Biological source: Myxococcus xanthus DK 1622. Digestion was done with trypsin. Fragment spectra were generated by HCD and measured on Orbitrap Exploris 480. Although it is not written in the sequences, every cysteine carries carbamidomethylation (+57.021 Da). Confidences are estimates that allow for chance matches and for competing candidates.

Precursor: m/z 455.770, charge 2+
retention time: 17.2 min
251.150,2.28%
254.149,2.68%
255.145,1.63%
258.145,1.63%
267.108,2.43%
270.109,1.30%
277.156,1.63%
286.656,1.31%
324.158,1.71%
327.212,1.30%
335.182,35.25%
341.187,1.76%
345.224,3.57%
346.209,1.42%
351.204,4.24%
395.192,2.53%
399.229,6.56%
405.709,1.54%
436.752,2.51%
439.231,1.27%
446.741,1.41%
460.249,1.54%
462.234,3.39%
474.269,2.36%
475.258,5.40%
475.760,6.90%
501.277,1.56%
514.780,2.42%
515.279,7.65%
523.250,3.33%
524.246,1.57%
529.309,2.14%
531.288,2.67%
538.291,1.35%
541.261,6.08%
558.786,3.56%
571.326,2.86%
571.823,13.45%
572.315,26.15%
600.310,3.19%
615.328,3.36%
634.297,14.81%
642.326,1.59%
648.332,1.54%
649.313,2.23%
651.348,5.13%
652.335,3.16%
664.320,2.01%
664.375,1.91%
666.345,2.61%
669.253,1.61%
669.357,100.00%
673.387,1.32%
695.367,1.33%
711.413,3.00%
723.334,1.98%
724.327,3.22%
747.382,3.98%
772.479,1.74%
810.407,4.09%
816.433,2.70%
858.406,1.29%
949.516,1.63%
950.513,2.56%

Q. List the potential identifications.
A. IKPPEAQK
Est. probability: 99%

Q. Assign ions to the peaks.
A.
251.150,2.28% ?
254.149,2.68% ?
255.145,1.63% ?
258.145,1.63% y2-NH3
267.108,2.43% ?
270.109,1.30% ?
277.156,1.63% ?
286.656,1.31% y5²⁺
324.158,1.71% PPE internal
327.212,1.30% ?
335.182,35.25% y6²⁺
341.187,1.76% ?
345.224,3.57% ?
346.209,1.42% y3
351.204,4.24% ?
395.192,2.53% PPEA internal
399.229,6.56% y7²⁺
405.709,1.54% ?
436.752,2.51% ?
439.231,1.27% ?
446.741,1.41% ?
460.249,1.54% ?
462.234,3.39% ?
474.269,2.36% ?
475.258,5.40% y4
475.760,6.90% ?
501.277,1.56% ?
514.780,2.42% ?
515.279,7.65% ?
523.250,3.33% PPEAQ internal
524.246,1.57% ?
529.309,2.14% ?
531.288,2.67% ?
538.291,1.35% ?
541.261,6.08% ?
558.786,3.56% ?
571.326,2.86% ?
571.823,13.45% ?
572.315,26.15% ?
600.310,3.19% ?
615.328,3.36% ?
634.297,14.81% ?
642.326,1.59% ?
648.332,1.54% ?
649.313,2.23% ?
651.348,5.13% y6-H2O
652.335,3.16% y6-NH3
664.320,2.01% ?
664.375,1.91% ?
666.345,2.61% ?
669.253,1.61% ?
669.357,100.00% y6
673.387,1.32% ?
695.367,1.33% ?
711.413,3.00% ?
723.334,1.98% ?
724.327,3.22% ?
747.382,3.98% ?
772.479,1.74% ?
810.407,4.09% ?
816.433,2.70% ?
858.406,1.29% ?
949.516,1.63% ?
950.513,2.56% ?

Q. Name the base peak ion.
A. That's y6 at m/z 669.357, in other words the last 6 residues (PPEAQK), charge 1+.

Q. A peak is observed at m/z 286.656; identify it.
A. At m/z 286.656 the ion is y5²⁺, which denotes the last 5 residues (PEAQK), charge 2+.